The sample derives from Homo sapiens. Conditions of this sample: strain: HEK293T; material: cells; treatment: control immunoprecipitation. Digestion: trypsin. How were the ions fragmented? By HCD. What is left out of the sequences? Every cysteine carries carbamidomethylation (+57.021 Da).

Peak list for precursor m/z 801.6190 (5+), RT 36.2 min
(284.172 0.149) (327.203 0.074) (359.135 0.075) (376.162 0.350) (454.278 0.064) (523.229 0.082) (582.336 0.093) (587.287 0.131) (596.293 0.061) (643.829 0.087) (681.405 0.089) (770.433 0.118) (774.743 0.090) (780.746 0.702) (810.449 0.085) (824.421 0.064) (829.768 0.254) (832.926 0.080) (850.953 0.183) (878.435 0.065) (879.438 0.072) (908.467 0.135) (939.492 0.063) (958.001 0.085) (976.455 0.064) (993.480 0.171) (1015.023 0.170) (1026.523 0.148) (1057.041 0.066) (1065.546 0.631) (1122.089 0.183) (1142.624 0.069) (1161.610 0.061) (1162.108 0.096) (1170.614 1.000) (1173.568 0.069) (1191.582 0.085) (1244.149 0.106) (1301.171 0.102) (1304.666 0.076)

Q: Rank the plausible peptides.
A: NNFFVEKNPTIVNFPITNVDLREYLSEEVQAVHK
Confidence in the match: very strong

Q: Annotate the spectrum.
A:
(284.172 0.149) [y2] (327.203 0.074) [int IVN] (359.135 0.075) [b3-NH3] (376.162 0.350) [b3] (454.278 0.064) [y4] (523.229 0.082) [b4] (582.336 0.093) [y5] (587.287 0.131) [b10-H2O++] (596.293 0.061) [b10++] (643.829 0.087) [b11-H2O++] (681.405 0.089) [y6] (770.433 0.118) [unknown] (774.743 0.090) [unknown] (780.746 0.702) [y20+++] (810.449 0.085) [y7] (824.421 0.064) [unknown] (829.768 0.254) [y21+++] (832.926 0.080) [b14++] (850.953 0.183) [y14++] (878.435 0.065) [unknown] (879.438 0.072) [b7] (908.467 0.135) [y15++] (939.492 0.063) [y8] (958.001 0.085) [y16++] (976.455 0.064) [b8-NH3] (993.480 0.171) [b8] (1015.023 0.170) [y17++] (1026.523 0.148) [y9] (1057.041 0.066) [y18-NH3++] (1065.546 0.631) [y18++] (1122.089 0.183) [y19++] (1142.624 0.069) [unknown] (1161.610 0.061) [y20-H2O++] (1162.108 0.096) [y20-NH3++] (1170.614 1.000) [y20++] (1173.568 0.069) [b10-H2O] (1191.582 0.085) [b10] (1244.149 0.106) [y21++] (1301.171 0.102) [y22++] (1304.666 0.076) [b11]

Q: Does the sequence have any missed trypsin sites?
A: Count: 2. Location: after K7 and R22.

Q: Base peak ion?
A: That's y20++ at m/z 1170.614, in other words the last 20 residues (PITNVDLREYLSEEVQAVHK), charge 2+.